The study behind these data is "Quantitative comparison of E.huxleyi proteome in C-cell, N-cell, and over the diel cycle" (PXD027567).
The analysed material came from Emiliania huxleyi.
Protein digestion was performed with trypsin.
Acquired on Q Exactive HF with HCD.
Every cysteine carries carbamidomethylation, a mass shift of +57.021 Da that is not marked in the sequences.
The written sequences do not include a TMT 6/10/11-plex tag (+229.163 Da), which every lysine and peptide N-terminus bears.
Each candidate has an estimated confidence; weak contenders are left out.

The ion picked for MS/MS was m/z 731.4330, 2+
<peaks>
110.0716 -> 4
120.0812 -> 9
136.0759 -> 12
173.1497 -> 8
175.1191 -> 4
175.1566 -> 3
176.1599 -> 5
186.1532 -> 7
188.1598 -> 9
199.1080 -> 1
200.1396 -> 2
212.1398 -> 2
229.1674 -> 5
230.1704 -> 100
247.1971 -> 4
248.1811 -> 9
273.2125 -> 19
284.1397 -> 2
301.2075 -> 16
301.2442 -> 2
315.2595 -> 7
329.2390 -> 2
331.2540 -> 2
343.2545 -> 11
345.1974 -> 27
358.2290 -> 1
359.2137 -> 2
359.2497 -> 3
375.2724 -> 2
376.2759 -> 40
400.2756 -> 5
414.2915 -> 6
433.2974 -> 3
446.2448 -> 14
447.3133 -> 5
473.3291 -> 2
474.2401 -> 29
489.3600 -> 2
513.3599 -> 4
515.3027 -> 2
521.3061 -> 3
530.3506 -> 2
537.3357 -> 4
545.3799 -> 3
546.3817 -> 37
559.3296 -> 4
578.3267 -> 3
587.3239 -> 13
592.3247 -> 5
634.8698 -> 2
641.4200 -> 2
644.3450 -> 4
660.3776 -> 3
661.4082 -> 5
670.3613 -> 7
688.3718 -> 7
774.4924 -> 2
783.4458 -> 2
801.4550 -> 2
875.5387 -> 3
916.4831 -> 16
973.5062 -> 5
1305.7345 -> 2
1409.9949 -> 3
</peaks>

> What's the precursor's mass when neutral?
Take the m/z, subtract 1.00728, multiply what remains by 2, and you get 1460.851 Da.

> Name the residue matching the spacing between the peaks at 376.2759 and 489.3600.
Spacing 113.0841 -> leucine or isoleucine (L/I), residue mass 113.0841.

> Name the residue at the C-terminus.
K (lysine).

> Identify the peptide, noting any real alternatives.
DELTLDGIK
Confidence in the match: confident
Could also be: none

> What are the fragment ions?
y1 +K 376.2759, y2 +I 489.3600, y3 +G 546.3817, y4 +D 661.4082, y5 +L 774.4924, y6 +T 875.5387, b1 +D 345.1974, b2 +E 474.2401, b3 +L 587.3239, b4 +T 688.3718, b5 +L 801.4550, b6 +D 916.4831, b7 +G 973.5062, y1-NH3 359.2497, b4-H2O 670.3613, b5-H2O 783.4458, a2 446.2448, a4 660.3776, cleaved tag 230.1704

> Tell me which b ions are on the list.
b1, b2, b3, b4, b5, b6 and b7.

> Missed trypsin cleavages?
Missed sites: 0.

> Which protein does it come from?
RNA helicase (EMIHUDRAFT_413872, R1C896), residues 230 to 238.